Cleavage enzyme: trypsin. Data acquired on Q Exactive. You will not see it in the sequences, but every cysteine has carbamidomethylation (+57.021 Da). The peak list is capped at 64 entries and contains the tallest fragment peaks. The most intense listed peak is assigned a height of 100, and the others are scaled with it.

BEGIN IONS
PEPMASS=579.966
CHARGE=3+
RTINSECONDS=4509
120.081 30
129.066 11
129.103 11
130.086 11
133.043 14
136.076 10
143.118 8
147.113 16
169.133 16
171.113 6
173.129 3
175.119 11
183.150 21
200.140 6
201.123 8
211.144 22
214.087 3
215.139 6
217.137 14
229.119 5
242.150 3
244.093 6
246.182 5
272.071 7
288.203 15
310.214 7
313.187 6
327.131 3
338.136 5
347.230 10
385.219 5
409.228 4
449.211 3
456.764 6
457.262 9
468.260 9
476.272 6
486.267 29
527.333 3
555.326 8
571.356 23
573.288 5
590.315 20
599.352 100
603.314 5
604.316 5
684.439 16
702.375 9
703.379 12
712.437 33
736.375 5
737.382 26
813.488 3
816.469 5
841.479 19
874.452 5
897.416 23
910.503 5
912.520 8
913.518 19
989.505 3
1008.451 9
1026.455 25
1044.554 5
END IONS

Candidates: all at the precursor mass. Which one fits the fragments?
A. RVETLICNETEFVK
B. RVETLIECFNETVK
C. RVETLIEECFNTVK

B, peptide RVETLIECFNETVK. Counting the matched b and y ions gives 7 for A, 14 for B and 11 for C.

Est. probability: 0.99
Peak labels: 120.081 b2-NH3(2+); 129.103 y1-H2O; 130.086 y1-NH3; 133.043 Imm-C(cam); 147.113 y1; 173.129 internal-TV-CO; 201.123 internal-TV; 215.139 internal-TL; 229.119 internal-VE; 244.093 internal-NE; 246.182 y2; 347.230 y3; 385.219 b3; 449.211 y7(2+); 468.260 b4-H2O; 476.272 y4; 486.267 b4; 571.356 a5; 573.288 y5-NH3; 590.315 y5; 599.352 b5; 684.439 a6; 712.437 b6; 737.382 y6; 813.488 a7; 841.479 b7; 897.416 y7; 1008.451 y8-H2O; 1026.455 y8